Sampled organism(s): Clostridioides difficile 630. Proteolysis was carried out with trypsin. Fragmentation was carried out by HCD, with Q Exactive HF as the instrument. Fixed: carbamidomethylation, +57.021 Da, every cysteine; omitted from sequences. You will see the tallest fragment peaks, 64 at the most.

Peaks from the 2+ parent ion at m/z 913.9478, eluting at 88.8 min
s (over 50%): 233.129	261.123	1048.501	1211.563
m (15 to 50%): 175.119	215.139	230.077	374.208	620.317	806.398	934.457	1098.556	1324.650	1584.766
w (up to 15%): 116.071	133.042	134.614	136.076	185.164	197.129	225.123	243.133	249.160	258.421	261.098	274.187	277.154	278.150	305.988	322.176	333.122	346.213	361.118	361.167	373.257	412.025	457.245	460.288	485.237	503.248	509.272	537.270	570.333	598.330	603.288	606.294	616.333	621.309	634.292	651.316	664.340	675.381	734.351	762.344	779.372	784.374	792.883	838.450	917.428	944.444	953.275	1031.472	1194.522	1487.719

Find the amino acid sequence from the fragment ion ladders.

The precursor has m/z 913.9478 and charge 2+, which gives a neutral mass of 1825.881 Da.

y ladder from the C-terminus, baseline water + proton = 19.018:
y1 175.119: +156.101 = R
y2 274.187: +99.068 = V
y3 373.257: +99.070 = V
y4 460.288: +87.031 = S
y5 620.317: +160.029 = C(+57.02)
y6 806.398: +186.081 = W
y7 934.457: +128.059 = Q
y8 1048.501: +114.044 = N
y9 1211.563: +163.062 = Y
y10 1324.650: +113.087 = L/I
y11 1487.719: +163.069 = Y
y12 1584.766: +97.047 = P
Whole peptide (MH+) minus the last y ion: 242.12 = possibly E + L/I, or K + N (order not shown)

b ions, from the N-terminus, starting at a proton (1.007):
b2 243.133: +242.126 = possibly E + L/I, or K + N (order not shown)
b4 503.248: +260.115 = possibly L/I + M(+15.99), or P + Y (order not shown)
b5 616.333: +113.085 = L/I

Putting the steps together: [242.126 Da]PYLYNQWCSVVR. This is not a full sequence. L stands for leucine or isoleucine, which have the same mass.

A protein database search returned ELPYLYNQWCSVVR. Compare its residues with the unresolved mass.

Gap 242.126 -> EL (242.127)
The whole peptide comes to 1825.882 Da, against 1825.881 measured.

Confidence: very high, 99%
Interpreted peaks: 133.04 [immonium C(cam)]; 136.08 [immonium Y]; 175.12 [y1]; 215.14 [a2]; 225.12 [b2-H2O]; 233.13 [int PY-CO]; 243.13 [b2]; 249.16 [int YL-CO]; 261.12 [int PY]; 274.19 [y2]; 277.15 [int YL]; 322.18 [b3-H2O]; 373.26 [y3]; 374.21 [int LPY]; 460.29 [y4]; 485.24 [b4-H2O]; 503.25 [b4]; 537.27 [int PYLY]; 598.33 [b5-H2O]; 603.29 [y5-NH3]; 616.33 [b5]; 620.32 [y5]; 651.32 [int PYLYN]; 779.37 [int PYLYNQ]; 784.37 [y12-NH3(2+)]; 792.88 [y12(2+)]; 806.40 [y6]; 917.43 [y7-NH3]; 934.46 [y7]; 1031.47 [y8-NH3]; 1048.50 [y8]; 1194.52 [y9-NH3]; 1211.56 [y9]; 1324.65 [y10]; 1487.72 [y11]; 1584.77 [y12]